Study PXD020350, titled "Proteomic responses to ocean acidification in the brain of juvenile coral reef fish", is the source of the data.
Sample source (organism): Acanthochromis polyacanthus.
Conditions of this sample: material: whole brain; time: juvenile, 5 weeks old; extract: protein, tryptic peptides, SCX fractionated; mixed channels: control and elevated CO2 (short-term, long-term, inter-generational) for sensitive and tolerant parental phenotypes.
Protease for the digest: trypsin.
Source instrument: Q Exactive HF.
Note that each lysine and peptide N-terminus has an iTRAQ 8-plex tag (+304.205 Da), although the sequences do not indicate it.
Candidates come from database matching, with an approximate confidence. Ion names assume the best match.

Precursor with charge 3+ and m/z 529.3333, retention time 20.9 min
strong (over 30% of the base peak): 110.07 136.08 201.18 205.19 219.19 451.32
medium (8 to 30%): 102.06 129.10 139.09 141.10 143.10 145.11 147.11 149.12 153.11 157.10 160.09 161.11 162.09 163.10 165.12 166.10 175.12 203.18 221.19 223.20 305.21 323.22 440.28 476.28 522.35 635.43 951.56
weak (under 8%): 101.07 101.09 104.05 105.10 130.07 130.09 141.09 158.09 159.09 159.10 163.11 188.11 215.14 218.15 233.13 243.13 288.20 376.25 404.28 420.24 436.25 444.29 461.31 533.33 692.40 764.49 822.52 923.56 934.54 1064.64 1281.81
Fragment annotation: 451.32 -> y1 +K | 522.35 -> y2 +A | 635.43 -> y3 +L | 764.49 -> y4 +E | 461.31 -> b1 +R | 822.52 -> b4 +FTI | 951.56 -> b5 +E | 476.28 -> b5^2+ | 1064.64 -> b6 +L | 692.40 -> b3-NH3 | 934.54 -> b5-NH3 | 923.56 -> a5 | 102.06 -> E immonium
Leading candidate: RFTIELAK
Confidence: 99%
Mods: only the fixed ones
Molecular formula: C59[13C]14H124N18[15N]2O18
Intensity explained: 17%
Cleavages seen: 5 of 7
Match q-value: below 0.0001
Measured neutral mass: 1584.978 Da
Order not fixed by the main ion series: F2-I4